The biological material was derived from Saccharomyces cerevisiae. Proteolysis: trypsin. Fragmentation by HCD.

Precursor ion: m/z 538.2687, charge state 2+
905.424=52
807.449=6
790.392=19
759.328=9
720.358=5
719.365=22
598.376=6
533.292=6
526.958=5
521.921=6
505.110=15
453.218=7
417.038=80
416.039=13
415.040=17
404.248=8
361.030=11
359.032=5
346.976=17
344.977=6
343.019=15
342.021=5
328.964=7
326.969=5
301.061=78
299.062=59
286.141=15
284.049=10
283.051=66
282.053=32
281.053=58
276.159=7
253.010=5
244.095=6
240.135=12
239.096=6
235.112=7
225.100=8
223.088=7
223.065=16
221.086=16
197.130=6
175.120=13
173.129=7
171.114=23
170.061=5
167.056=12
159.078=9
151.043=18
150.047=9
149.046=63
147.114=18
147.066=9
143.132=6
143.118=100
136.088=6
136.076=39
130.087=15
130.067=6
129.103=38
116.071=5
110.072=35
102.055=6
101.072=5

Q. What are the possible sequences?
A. GIDAGEEKEK - 99%

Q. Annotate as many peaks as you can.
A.
- 102.055: immonium E
- 129.103: y1-18
- 130.087: y1-17
- 143.118: a2
- 147.114: y1
- 171.114: b2
- 244.095: int. DAG
- 276.159: y2
- 286.141: b3
- 404.248: y3
- 453.218: y8^2+
- 533.292: y4
- 719.365: y6
- 790.392: y7
- 905.424: y8